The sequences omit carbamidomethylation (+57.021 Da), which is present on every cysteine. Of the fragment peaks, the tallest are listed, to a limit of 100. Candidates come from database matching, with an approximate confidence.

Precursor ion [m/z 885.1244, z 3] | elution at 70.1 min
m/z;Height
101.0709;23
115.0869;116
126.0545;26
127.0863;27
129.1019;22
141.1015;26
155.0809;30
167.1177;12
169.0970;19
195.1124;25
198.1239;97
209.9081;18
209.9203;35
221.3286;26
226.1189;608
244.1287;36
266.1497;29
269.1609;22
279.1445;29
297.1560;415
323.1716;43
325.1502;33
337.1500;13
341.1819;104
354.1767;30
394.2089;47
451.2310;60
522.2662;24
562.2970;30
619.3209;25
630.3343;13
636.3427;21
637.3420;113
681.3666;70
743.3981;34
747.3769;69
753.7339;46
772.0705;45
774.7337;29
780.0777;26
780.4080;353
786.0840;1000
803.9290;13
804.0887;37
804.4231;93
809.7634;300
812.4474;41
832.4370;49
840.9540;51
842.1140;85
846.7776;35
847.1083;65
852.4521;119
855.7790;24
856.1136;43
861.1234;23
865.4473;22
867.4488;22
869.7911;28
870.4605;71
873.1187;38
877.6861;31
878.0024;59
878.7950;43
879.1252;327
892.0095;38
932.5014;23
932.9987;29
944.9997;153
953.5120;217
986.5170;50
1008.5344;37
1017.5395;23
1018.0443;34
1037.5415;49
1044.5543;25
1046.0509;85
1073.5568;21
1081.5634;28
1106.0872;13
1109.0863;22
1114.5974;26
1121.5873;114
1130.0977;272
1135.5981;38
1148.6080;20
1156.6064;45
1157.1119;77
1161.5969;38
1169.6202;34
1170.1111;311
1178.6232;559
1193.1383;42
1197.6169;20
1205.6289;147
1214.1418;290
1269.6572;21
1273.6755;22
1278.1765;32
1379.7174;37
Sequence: PQAPPAGQPQGPPRPPQGGRPSRPPQ isolated at M+1
Confidence: strong
Lower-ranked matches: none in contention
Mods: none
Elemental formula: C115H182N40O33
Theoretical neutral mass: 2651.3793 Da
Matched intensity: 76%
Cleavages seen: 14 of 25
Order not fixed by the main ion series: P9-Q10, P12-R14, P15-R20, P21-R23, P25-Q26
Ions assigned: {"immonium Q": 101.0709, "internal GP-CO": 127.0863, "internal AP-CO": 141.1015, "internal GP": 155.0809, "internal PP-CO": 167.1177, "internal AP": 169.0970, "internal PP": 195.1124, "a2": 198.1239, "b2": 226.1189, "y2": 244.1287, "internal APP": 266.1497, "a3": 269.1609, "b3-H2O": 279.1445, "b3": 297.1560, "y3-H2O": 323.1716, "y3": 341.1819, "internal QPQ": 354.1767, "b4": 394.2089, "internal PPAGQ": 451.2310, "b6": 562.2970, "b7": 619.3209, "y12 2+": 637.3420, "y6": 681.3666, "b8": 747.3769, "y23 3+": 786.0840, "y15-NH3 2+": 803.9290, "y24 3+": 809.7634, "y15 2+": 812.4474, "y16-NH3 2+": 832.4370, "y16 2+": 840.9540, "y25 3+": 852.4521, "parent-H2O 3+": 878.7950, "parent-NH3 3+": 879.1252, "y18-NH3 2+": 944.9997, "y18 2+": 953.5120, "b20 2+": 986.5170, "y19-H2O 2+": 1008.5344, "y19 2+": 1017.5395, "y19 2+ isotope": 1018.0443, "y20-NH3 2+": 1037.5415, "y20 2+": 1046.0509, "y21 2+": 1081.5634, "y22-NH3 2+": 1121.5873, "y22 2+": 1130.0977, "b23 2+": 1156.6064, "b23 2+ isotope": 1157.1119, "y23-H2O 2+": 1169.6202, "y23-NH3 2+": 1170.1111, "y23 2+": 1178.6232, "y24 2+": 1214.1418, "y25-NH3 2+": 1269.6572, "y12": 1273.6755, "y25 2+": 1278.1765, "b14": 1379.7174}

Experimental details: The sample analysed here came from Homo sapiens. MS2 fragmentation method: HCD.